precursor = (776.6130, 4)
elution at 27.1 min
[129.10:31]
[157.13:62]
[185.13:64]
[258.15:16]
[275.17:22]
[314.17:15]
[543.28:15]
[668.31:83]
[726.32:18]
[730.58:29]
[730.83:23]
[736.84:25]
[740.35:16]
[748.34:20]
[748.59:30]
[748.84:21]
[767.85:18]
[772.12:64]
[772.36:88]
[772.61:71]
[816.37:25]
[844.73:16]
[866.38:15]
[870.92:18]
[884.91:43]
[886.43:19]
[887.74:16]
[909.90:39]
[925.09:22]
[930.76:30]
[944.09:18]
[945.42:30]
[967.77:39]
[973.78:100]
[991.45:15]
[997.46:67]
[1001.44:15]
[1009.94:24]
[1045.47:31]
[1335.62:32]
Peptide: LAEEEN(+0.98)KAKAEASSGDHPTDTEMKEEQK, high
PTMs: deamidation on N6
Formula: C126H203N35O54S
Precursor error: +9.5 ppm
Intensity explained: 88%
Protein match: Peptidyl-prolyl cis-trans isomerase FKBP4 (FKBP4, Q02790)
Position in protein: 418-445
Organism: Homo sapiens
Neutral mass: 3102.423 Da
Order not fixed by the main ion series: N6-A8, S14-D16, P18-E26, Q27-K28
Marked peaks: 129.10: y1-18; 157.13: a2; 185.13: b2; 258.15: y2-17; 275.17: y2; 314.17: b3; 543.28: b10^2; 668.31: y11^2; 730.58: y26^4; 730.83: y26^4+i; 736.84: y12^2; 748.34: y27^4; 748.59: y27^4+i; 748.84: y27^4+2i; 772.12: precursor-18^4; 772.36: precursor-17^4; 772.61: precursor-17^4+i; 816.37: b16^2; 844.73: y23^3; 866.38: y15^2; 884.91: b17^2; 886.43: b8; 887.74: y24^3; 909.90: y16^2; 930.76: y25^3; 945.42: y17^2; 973.78: y26^3; 997.46: y27^3; 1001.44: y18-17^2; 1009.94: y18^2; 1045.47: y19^2; 1335.62: y11

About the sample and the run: The sample was obtained from Homo sapiens. Cleavage enzyme: trypsin. Dissociation method: HCD.